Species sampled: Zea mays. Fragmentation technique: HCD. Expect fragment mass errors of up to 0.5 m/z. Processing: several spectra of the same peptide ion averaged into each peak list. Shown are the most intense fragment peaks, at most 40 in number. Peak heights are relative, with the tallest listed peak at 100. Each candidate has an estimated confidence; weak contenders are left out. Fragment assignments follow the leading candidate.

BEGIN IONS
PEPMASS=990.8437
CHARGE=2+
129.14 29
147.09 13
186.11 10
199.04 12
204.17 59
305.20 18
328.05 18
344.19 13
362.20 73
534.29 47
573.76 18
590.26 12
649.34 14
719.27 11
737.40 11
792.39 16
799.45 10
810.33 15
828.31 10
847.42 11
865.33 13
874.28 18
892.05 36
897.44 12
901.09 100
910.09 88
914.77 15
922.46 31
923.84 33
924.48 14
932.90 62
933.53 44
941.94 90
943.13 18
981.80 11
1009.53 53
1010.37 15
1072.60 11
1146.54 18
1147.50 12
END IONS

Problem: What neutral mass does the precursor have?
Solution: (m/z − 1.00728) × 2 = 1979.673 Da.

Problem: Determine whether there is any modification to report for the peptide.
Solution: Yes, it carries oxidation on M4 and phosphorylation on S11.

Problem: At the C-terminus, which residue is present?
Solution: Lysine, K.

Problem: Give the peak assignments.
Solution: y1 (147.09); y2 (204.17); y3 (305.20); y4 (362.20); y6 (534.29); y7 (649.34); b6 (737.40); b7 (874.28); b14++ (810.33); y1-H2O (129.14); y2-H2O (186.11); y4-H2O (344.19); y9-H3PO4 (865.33); y10-H3PO4 (922.46); y11-H3PO4 (1009.53); y12-H3PO4 (1146.54); y12-H3PO4++ (573.76); b2-H2O (199.04); b3-H2O (328.05); b5-H2O (590.26); b6-H2O (719.27); precursor-H3PO4++ (941.94); precursor-H2O++ (981.80); y11-H3PO4 isotope (1010.37); y12-H3PO4 isotope (1147.50)

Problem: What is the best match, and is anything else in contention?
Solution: ESEM(ox)DEHSGFS(ph)DGDGTGK
P(correct): 85%
Runners-up: ESEM(ox)DEHS(ph)GFSDGDGTGK - 10%
Localization is not certain.

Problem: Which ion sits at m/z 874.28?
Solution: m/z 874.28 = b7; the first 7 residues (ESEMDEH), charge 1+.

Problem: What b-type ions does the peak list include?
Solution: b6, b7 and b14.